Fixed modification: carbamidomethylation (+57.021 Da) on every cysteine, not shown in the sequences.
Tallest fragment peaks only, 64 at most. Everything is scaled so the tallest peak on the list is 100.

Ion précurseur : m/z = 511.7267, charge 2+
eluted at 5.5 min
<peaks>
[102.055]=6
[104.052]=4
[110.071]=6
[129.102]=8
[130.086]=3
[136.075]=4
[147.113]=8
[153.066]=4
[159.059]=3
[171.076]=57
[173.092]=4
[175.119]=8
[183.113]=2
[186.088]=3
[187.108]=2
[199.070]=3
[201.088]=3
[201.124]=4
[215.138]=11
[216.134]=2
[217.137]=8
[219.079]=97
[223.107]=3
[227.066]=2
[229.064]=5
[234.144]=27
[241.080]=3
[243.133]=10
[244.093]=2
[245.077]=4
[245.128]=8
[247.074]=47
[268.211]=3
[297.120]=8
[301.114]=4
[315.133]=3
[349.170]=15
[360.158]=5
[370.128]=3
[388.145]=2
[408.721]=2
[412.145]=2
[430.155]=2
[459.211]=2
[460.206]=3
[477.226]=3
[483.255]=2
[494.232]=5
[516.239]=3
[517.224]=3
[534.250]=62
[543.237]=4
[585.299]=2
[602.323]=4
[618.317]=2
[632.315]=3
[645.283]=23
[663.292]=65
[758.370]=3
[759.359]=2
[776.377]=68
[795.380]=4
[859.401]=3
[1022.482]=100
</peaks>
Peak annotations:
| m/z | ion |
|---|---|
| 147.113 | y1 +K |
| 234.144 | y2 +S |
| 349.170 | y3 +D |
| 477.226 | y4 +Q |
| 534.250 | y5 +G |
| 663.292 | y6 +E |
| 776.377 | y7 +L |
| 247.074 | b2 +DM |
| 360.158 | b3 +L |
| 129.102 | y1-H2O |
| 130.086 | y1-NH3 |
| 216.134 | y2-H2O |
| 460.206 | y4-NH3 |
| 516.239 | y5-H2O |
| 517.224 | y5-NH3 |
| 645.283 | y6-H2O |
| 758.370 | y7-H2O |
| 229.064 | b2-H2O |
| 219.079 | a2 |
| 186.088 | int. GQ |
| 215.138 | int. LE-CO |
| 243.133 | int. LE |
| 244.093 | int. QD |
| 301.114 | int. GQD |
| 388.145 | int. GQDS |
| 430.155 | int. EGQD |
| 102.055 | immonium E |
| 104.052 | immonium M |
Best candidate: DMLEGQDSK (prob. 99%)
PTMs: none
Calculated mass: 1021.4386 Da
Share of listed intensity explained: 64%
Observed mass: 1021.439 Da

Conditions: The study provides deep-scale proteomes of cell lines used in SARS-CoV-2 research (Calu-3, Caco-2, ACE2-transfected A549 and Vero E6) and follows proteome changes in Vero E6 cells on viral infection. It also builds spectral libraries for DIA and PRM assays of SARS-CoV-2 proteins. Proteins were cut into peptides with trypsin. What were the spectra measured on? Orbitrap Fusion Lumos.